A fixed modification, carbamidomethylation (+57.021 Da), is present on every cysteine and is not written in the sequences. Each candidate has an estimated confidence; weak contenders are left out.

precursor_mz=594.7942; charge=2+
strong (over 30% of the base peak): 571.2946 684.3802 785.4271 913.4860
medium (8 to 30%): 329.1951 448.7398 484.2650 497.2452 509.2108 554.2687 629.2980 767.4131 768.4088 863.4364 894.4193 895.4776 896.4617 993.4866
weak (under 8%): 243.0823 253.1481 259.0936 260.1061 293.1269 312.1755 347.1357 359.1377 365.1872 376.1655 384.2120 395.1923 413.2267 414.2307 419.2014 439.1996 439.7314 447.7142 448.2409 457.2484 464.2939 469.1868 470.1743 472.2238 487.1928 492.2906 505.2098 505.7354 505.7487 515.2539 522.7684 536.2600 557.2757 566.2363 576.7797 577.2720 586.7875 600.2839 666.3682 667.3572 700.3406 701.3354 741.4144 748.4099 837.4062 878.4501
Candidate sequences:
1. GSMQTISATHR, probability 99%
PTMs: none
Elemental formula: C47H81N17O17S
Mass error: +1.8 ppm
Explained intensity: 67%
Backbone bonds with an ion: 8 of 10
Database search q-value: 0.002
Termini: one end was not made by the enzyme
Assignments: 785.4271 y7, 571.2946 y5, 684.3802 y6, 913.4860 y8, 896.4617 y8-NH3, 484.2650 y4, 554.2687 y5-NH3, 895.4776 y8-H2O, 448.7398 y8-NH3(2+), 768.4088 y7-NH3, 767.4131 y7-H2O, 260.1061 int. MQ, 413.2267 y3, 666.3682 y6-H2O, 448.2409 y8-H2O(2+), 667.3572 y6-NH3, 384.2120 y7-H2O(2+), 600.2839 b6-H2O, 505.2098 b5, 522.7684 y9(2+), 487.1928 b5-H2O, 312.1755 y2, 457.2484 y8(2+), 557.2757 y10-H2O(2+)

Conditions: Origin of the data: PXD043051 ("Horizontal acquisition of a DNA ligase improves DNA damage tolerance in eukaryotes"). The sample was obtained from Adineta vaga. Conditions of this sample: material: whole animal soluble protein extract. Enzyme: trypsin. Spectrometer: timsTOF Pro.